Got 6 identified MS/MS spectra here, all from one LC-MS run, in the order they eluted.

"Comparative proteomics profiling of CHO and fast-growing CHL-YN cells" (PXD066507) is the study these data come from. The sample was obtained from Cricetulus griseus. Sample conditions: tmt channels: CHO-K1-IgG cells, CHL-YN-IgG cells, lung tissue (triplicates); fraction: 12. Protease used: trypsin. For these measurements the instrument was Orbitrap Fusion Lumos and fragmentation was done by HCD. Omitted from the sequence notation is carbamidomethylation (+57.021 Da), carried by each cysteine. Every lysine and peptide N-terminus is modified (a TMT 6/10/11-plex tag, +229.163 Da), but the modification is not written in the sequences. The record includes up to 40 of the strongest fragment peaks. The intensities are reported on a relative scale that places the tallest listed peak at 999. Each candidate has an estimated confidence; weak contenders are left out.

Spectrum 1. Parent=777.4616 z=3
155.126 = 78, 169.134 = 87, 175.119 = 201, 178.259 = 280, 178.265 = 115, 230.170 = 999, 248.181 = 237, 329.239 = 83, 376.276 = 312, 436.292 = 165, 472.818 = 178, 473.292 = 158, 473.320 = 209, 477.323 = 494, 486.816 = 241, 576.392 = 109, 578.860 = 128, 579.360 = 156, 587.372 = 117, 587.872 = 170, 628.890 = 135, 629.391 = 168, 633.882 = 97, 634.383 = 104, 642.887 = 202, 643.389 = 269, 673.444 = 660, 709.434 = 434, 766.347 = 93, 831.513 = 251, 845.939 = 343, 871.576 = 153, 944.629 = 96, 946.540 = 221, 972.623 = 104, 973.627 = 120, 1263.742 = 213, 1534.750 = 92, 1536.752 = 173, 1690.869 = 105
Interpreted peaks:
mz,ion
230.17,whole tag
329.24,b1
376.28,y1
436.29,b4 2+
477.32,y2
486.82,b5 2+
576.39,y3
578.86,b7 2+
579.36,b7 2+ isotope
633.88,b8-H2O 2+
634.38,b8-H2O 2+ isotope
642.89,b8 2+
643.39,b8 2+ isotope
673.44,y4
831.51,y6
871.58,b4
944.63,a5
946.54,y7
972.62,b5
973.63,b5 isotope
Peptide candidates:
#1 VKANTPSQVN[Deamidated]GTPVTK isolated at M+1, fairly confident, 90%

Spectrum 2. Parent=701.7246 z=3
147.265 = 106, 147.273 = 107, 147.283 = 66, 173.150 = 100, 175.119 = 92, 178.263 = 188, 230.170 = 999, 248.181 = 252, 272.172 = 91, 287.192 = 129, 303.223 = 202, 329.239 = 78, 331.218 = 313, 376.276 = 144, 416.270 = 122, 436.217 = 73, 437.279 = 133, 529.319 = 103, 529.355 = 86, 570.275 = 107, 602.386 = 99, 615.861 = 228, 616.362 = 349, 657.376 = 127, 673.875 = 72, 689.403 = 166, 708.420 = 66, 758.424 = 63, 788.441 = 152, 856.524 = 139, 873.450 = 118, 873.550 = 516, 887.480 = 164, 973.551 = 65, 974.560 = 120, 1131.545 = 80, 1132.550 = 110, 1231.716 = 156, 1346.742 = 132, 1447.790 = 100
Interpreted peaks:
mz,ion
175.12,y1
230.17,whole tag
272.17,y2
303.22,a1
331.22,b1
437.28,y5 2+
529.32,b3
602.39,int. PFK
615.86,y9 2+
657.38,b4
758.42,b5
856.52,y5-NH3
873.45,b6
873.55,y5
1131.55,b9
1132.55,b9 isotope
Peptide candidates:
#1 TPTQTN[Deamidated]GSNVPFKPR, confident, 98%

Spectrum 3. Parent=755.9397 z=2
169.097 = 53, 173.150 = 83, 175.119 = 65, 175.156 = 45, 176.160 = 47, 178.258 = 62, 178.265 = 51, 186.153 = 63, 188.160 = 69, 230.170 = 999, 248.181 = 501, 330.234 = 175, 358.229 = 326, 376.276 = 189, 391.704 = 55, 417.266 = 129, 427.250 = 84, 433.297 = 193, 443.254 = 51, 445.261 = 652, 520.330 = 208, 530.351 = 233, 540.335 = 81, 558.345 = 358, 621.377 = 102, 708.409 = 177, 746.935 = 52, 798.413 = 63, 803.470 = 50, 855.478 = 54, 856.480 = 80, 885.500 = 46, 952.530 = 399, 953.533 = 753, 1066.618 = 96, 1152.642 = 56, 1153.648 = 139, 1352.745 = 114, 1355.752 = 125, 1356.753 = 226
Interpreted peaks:
mz,ion
230.17,whole tag
330.23,a1
358.23,b1
376.28,y1
417.27,a2
427.25,b2-H2O
433.30,y2
445.26,b2
520.33,y3
530.35,a3
540.34,b3-H2O
558.35,b3
621.38,y4
708.41,y5
855.48,y6
856.48,y6 isotope
952.53,y7
953.53,y7 isotope
1152.64,y9
1153.65,y9 isotope
Peptide candidates:
#1 QSLPFSTSGK isolated at M+1, confident, 99%

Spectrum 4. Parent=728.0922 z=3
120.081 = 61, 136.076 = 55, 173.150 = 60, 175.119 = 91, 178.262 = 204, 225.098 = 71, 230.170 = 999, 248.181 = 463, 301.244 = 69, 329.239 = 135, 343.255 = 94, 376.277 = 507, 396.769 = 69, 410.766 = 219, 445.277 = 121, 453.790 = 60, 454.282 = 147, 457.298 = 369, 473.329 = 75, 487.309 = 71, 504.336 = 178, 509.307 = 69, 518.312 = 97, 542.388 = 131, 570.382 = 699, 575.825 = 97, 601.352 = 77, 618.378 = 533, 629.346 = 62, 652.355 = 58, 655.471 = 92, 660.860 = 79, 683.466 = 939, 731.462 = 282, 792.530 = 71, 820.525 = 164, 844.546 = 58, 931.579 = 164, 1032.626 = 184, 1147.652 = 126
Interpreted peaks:
mz,ion
225.10,int. HS
230.17,whole tag
301.24,a1
329.24,b1
376.28,y1
410.77,b5 2+
445.28,b6-H2O 2+
454.28,b6 2+
457.30,b2
487.31,y2-NH3
504.34,y2
509.31,b7-H2O 2+
518.31,b7 2+
542.39,a3
570.38,b3
575.83,b8 2+
601.35,y3-NH3
618.38,y3
655.47,a4
660.86,b10-H2O 2+
683.47,b4
731.46,y4
792.53,a5
820.53,b5
844.55,y5
931.58,y6
1032.63,y7
1147.65,y8
Peptide candidates:
#1 VQLLHSQN[Deamidated]TSLINQK, confident, 99%

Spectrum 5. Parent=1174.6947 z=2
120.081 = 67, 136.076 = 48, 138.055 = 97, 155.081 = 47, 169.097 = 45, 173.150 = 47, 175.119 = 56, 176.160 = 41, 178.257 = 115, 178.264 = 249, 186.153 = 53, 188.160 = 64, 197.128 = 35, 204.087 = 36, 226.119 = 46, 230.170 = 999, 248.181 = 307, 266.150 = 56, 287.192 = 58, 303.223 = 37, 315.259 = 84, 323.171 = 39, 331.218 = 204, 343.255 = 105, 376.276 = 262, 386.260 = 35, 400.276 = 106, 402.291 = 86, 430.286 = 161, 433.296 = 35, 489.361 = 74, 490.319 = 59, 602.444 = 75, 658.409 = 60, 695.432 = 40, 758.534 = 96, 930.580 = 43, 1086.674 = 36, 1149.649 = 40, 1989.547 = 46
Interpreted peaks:
mz,ion
230.17,whole tag
315.26,a1
323.17,int. PPQ
343.26,b1
376.28,y1
400.28,b2
489.36,y2
602.44,y3
758.53,y5
930.58,y7
1086.67,y9
1149.65,b9
Peptide candidates:
#1 LGPPQQGLELGVGDGVLLK, fairly confident, 90%

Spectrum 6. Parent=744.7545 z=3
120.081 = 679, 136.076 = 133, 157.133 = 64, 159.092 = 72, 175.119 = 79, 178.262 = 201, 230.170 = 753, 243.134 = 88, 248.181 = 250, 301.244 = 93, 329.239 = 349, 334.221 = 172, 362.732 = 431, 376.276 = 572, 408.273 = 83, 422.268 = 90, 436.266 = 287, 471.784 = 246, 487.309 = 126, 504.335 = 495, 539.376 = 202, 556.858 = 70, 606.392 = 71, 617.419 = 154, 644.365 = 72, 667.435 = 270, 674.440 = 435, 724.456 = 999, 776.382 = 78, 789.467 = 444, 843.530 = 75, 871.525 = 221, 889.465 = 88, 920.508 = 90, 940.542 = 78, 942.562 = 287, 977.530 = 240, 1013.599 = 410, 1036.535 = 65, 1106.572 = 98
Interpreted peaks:
mz,ion
120.08,imm F
230.17,whole tag
243.13,int. LE
301.24,a1
329.24,b1
376.28,y1
487.31,y2-NH3
504.34,y2
539.38,b3
617.42,y3
667.44,b4
674.44,y4
724.46,b5
789.47,y5
843.53,a6
871.53,b6
920.51,y6
942.56,b7
977.53,y7
1013.60,b8
1106.57,y8
Peptide candidates:
#1 VPLQGFAALEGMN[Deamidated]GIQK, confident, 99%